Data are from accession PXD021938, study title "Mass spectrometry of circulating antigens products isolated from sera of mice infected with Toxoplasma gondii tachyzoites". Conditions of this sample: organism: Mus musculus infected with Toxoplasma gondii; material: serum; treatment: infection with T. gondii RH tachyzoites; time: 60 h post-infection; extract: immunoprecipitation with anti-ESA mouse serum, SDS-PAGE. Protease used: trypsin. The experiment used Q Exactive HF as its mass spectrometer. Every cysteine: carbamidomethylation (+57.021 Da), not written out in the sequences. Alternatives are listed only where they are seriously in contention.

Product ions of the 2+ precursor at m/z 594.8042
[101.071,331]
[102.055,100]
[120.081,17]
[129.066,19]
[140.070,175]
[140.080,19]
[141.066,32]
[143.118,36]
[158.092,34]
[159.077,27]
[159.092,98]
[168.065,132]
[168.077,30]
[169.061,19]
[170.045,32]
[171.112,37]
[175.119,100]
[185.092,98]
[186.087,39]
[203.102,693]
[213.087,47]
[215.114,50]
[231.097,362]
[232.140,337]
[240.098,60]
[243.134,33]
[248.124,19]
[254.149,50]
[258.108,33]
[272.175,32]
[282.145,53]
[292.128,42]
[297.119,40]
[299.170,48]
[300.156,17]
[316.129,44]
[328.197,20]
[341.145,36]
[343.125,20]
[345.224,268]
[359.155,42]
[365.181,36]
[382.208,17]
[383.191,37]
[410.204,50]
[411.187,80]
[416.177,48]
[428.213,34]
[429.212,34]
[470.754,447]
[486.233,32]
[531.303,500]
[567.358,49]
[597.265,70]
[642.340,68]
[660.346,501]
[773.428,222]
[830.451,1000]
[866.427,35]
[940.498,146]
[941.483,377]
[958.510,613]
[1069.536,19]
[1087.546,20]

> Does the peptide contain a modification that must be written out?
Nope.

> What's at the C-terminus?
That is arginine (R).

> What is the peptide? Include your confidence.
TEQGLEWIGR
Estimated confidence: near certain, 99%
Alternatives: none

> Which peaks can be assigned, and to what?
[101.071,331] [Imm-Q]
[102.055,100] [Imm-E]
[120.081,17] [n/a]
[129.066,19] [n/a]
[140.070,175] [n/a]
[140.080,19] [n/a]
[141.066,32] [n/a]
[143.118,36] [GL-28 internal]
[158.092,34] [y1-17]
[159.077,27] [n/a]
[159.092,98] [Imm-W]
[168.065,132] [n/a]
[168.077,30] [n/a]
[169.061,19] [n/a]
[170.045,32] [n/a]
[171.112,37] [GL internal]
[175.119,100] [y1]
[185.092,98] [n/a]
[186.087,39] [QG internal]
[203.102,693] [a2]
[213.087,47] [b2-18]
[215.114,50] [y2-17]
[231.097,362] [b2]
[232.140,337] [y2]
[240.098,60] [EQ-18 internal]
[243.134,33] [LE internal]
[248.124,19] [n/a]
[254.149,50] [n/a]
[258.108,33] [EQ internal]
[272.175,32] [n/a]
[282.145,53] [GLE-18 internal]
[292.128,42] [n/a]
[297.119,40] [n/a]
[299.170,48] [QGL internal]
[300.156,17] [GLE internal]
[316.129,44] [EW internal]
[328.197,20] [y3-17]
[341.145,36] [b3-18]
[343.125,20] [n/a]
[345.224,268] [y3]
[359.155,42] [b3]
[365.181,36] [n/a]
[382.208,17] [n/a]
[383.191,37] [n/a]
[410.204,50] [n/a]
[411.187,80] [n/a]
[416.177,48] [b4]
[428.213,34] [EQGL internal]
[429.212,34] [LEW internal]
[470.754,447] [y8-18^2]
[486.233,32] [GLEW internal]
[531.303,500] [y4]
[567.358,49] [n/a]
[597.265,70] [n/a]
[642.340,68] [y5-18]
[660.346,501] [y5]
[773.428,222] [y6]
[830.451,1000] [y7]
[866.427,35] [n/a]
[940.498,146] [y8-18]
[941.483,377] [y8-17]
[958.510,613] [y8]
[1069.536,19] [y9-18]
[1087.546,20] [y9]

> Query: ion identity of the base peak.
Peak m/z 830.451 -> y7: the last 7 residues (GLEWIGR), charge 1+.

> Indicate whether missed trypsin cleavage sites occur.
None were missed.

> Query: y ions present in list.
y1, y2, y3, y4, y5, y6, y7, y8 and y9.